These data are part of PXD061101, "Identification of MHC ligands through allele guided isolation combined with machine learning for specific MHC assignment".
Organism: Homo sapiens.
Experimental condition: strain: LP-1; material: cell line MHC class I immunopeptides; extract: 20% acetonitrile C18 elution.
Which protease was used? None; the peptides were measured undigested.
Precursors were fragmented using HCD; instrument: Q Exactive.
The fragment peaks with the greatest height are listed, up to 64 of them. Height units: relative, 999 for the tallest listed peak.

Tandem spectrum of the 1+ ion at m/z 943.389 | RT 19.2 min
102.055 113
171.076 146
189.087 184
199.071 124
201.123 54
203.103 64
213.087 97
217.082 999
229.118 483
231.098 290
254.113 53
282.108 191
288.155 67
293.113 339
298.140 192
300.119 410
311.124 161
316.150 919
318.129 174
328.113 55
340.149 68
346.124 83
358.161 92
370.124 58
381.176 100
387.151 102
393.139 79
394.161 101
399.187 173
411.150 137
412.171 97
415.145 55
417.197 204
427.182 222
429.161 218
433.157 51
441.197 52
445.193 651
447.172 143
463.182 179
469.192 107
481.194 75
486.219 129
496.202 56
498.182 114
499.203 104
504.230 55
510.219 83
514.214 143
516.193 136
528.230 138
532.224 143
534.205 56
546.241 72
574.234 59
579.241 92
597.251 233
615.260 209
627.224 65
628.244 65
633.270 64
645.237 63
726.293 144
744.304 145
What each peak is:
  217.082 b2
  316.150 b3
  445.193 b4
  229.118 internal-EV
  300.119 internal-EST-H2O
  293.113 y2-H2O
  231.098 internal-TE
  427.182 b4-H2O
  615.260 b6-H2O
  417.197 a4
  189.087 a2
  318.129 internal-EST
  311.124 y2
  744.304 b7-H2O
  447.172 internal-ESTE
  514.214 b5-H2O
  532.224 b5
  102.055 imm(E)
  499.203 y4
  394.161 y3-H2O
  213.087 internal-TE-H2O
  412.171 y3
  358.161 internal-EVE
  481.194 y4-H2O
  340.149 internal-EVE-H2O
  288.155 a3
  628.244 y5
  633.270 b6
  203.103 internal-TE-CO
  504.230 a5
  201.123 internal-EV-CO
What it could be:
- SEVESTEY [firm, 99%]
Mods: none | Elemental formula: C39H58N8O19 | Backbone bonds with an ion: 5 of 7 | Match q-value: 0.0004 | Protein match: Caprin-1 (CAPRIN1, Q14444) | Position in protein: 287-294 | Neutral mass: 942.382 Da | Order not fixed by the main ion series: S1-E2, E7-Y8